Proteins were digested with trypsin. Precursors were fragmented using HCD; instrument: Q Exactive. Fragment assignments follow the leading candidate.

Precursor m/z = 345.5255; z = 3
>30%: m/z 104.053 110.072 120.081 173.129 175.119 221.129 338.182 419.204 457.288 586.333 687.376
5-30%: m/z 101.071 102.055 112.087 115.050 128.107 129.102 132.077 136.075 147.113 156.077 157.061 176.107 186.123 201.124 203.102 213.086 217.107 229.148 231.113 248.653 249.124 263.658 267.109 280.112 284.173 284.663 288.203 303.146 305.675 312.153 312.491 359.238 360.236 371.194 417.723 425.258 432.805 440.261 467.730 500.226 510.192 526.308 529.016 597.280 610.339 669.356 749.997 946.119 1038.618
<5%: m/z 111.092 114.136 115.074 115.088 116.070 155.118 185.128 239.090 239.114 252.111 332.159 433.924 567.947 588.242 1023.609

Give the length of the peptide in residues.
Peptide length = 9 residues.

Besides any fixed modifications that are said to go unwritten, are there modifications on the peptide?
None.

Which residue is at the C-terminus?
R (arginine).

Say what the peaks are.
175.119 y1 +R; 360.236 y3 +GK; 457.288 y4 +P; 229.148 y4++; 586.333 y5 +E; 687.376 y6 +T; 417.723 y7++ +F; 201.124 b2 +VT; 440.261 y4-NH3; 284.663 y5-H2O++; 173.129 a2; 102.055 imm. E; 112.087 imm. R-NH3; 120.081 imm. F

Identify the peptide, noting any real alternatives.
VTFTEPGKR (prob. 99%)

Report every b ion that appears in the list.
b2.

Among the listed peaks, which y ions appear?
y1, y3, y4, y5, y6 and y7.